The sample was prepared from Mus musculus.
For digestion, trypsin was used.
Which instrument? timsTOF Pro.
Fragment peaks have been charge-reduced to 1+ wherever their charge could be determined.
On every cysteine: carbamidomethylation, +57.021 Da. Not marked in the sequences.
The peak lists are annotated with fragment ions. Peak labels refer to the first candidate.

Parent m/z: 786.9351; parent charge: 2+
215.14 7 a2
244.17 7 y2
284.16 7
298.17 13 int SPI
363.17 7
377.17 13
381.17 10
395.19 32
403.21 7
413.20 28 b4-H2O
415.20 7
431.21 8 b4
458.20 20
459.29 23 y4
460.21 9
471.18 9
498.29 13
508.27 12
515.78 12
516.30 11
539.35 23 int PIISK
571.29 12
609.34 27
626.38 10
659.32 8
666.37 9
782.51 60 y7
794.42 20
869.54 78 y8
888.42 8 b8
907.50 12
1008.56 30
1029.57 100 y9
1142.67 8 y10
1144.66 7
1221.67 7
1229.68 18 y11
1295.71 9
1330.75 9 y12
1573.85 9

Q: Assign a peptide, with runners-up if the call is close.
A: ELTSICSPIISKPK
Est. probability: 99%

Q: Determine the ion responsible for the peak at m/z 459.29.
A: m/z 459.29 is y4: the last 4 residues (SKPK), charge 1+.

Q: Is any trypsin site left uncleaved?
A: The peptide contains none.

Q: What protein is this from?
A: Heat shock 70 kDa protein 4 (Hspa4, Q61316), residues 775 to 788.

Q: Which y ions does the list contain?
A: y2, y4, y7, y8, y9, y10, y11 and y12.